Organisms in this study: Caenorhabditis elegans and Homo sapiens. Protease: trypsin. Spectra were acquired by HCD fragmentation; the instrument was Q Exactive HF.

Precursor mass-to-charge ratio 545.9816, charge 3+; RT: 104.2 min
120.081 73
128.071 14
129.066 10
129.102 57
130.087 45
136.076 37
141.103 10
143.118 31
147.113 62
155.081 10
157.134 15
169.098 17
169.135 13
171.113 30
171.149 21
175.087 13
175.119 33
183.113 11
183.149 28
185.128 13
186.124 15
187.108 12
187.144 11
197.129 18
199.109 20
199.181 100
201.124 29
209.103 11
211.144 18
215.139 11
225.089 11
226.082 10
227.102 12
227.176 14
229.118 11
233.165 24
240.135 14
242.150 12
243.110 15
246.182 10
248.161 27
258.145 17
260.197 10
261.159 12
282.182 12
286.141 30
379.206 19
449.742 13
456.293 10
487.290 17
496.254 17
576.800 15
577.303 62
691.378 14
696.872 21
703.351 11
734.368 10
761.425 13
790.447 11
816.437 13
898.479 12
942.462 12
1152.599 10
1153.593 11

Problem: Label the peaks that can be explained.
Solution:
- 129.102: y1-H2O
- 130.087: y1-NH3
- 147.113: y1
- 199.181: a2
- 227.176: b2
- 248.161: y2
- 282.182: int. AIP
- 379.206: y3
- 449.742: y8^2+
- 577.303: y5
- 696.872: y13-NH3^2+
- 761.425: y7
- 898.479: y8

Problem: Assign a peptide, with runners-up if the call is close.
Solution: LIQNVGLHAIPTMTK (confidence 0.99)

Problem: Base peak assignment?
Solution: The peak at m/z 199.181 is the ion a2, which here means the first 2 residues (LI), charge 1+, minus CO.

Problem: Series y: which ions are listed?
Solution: y1, y2, y3, y5, y7 and y8.